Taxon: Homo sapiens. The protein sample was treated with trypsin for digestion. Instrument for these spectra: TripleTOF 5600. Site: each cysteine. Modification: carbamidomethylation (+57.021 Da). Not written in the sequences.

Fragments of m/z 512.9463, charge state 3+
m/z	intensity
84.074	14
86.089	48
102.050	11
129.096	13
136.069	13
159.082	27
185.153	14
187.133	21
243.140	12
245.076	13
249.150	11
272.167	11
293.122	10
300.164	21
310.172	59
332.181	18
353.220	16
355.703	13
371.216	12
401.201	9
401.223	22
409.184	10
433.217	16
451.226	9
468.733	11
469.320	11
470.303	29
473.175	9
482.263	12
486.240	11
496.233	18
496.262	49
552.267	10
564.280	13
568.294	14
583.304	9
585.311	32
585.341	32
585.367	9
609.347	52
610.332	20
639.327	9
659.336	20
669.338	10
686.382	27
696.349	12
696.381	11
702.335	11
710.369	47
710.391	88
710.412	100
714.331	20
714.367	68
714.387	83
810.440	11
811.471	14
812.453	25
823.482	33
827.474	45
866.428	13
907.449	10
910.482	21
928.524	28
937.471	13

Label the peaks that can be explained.
496.26  y3 +WYK
609.35  y4 +L
710.39  y5 +T
355.70  y5^2
823.48  y6 +I
470.30  b4
714.37  b6 +DE
639.33  y10-18^2
353.22  b3-18
810.44  b7-17
686.38  a6
401.22  internal TLW

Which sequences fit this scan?
KLEVDEITLWYK
How sure: almost certain, 99%

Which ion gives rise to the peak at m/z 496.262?
mz=496.262; ion=y3; description=the last 3 residues (WYK), charge 1+

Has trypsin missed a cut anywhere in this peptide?
Missed after K1; count 1.

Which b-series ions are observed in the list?
b4 and b6.

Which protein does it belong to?
Prolyl endopeptidase FAP (FAP, Q12884), residues 510 to 521.